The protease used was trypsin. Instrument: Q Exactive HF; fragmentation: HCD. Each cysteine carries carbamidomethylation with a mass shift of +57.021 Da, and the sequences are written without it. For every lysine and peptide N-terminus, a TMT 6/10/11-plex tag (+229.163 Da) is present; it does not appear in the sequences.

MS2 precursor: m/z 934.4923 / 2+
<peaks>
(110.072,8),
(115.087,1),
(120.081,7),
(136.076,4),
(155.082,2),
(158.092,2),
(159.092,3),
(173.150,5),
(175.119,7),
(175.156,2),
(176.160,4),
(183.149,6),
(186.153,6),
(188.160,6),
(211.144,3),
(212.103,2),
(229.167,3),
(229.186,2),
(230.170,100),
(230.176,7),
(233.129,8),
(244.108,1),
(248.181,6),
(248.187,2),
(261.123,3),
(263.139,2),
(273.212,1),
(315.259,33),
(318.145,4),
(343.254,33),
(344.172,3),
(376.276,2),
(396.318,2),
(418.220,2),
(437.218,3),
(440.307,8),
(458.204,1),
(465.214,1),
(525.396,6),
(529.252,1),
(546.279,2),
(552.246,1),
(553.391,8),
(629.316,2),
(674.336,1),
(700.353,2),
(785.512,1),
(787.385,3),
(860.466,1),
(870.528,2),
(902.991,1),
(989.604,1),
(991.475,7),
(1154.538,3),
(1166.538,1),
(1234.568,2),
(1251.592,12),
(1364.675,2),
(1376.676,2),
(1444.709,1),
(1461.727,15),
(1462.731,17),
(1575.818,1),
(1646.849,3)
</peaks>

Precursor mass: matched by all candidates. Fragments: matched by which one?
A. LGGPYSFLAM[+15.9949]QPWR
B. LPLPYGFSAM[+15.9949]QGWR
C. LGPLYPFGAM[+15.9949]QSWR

B (LPLPYGFSAM[+15.9949]QGWR).

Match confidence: almost certain
Fragment ions: y1 +R at 175.119; y3 +GW at 418.220; y4 +Q at 546.279; b1 +L at 343.254; b2 +P at 440.307; b3 +L at 553.391; b6 +PYG at 870.528; y1-NH3 at 158.092; y2-NH3 at 344.172; y4-NH3 at 529.252; y5-CH4SO at 629.316; y6-CH4SO at 700.353; y7-CH4SO at 787.385; y9-CH4SO at 991.475; y10-CH4SO at 1154.538; y11-CH4SO at 1251.592; y12-CH4SO at 1364.675; y13-CH4SO at 1461.727; a1 at 315.259; a3 at 525.396; PYG internal at 318.145; PYGF internal at 465.214; PYGFS internal at 552.246; imm F at 120.081; imm Y at 136.076; imm W at 159.092; cleaved tag at 230.170; y13-CH4SO isotope at 1462.731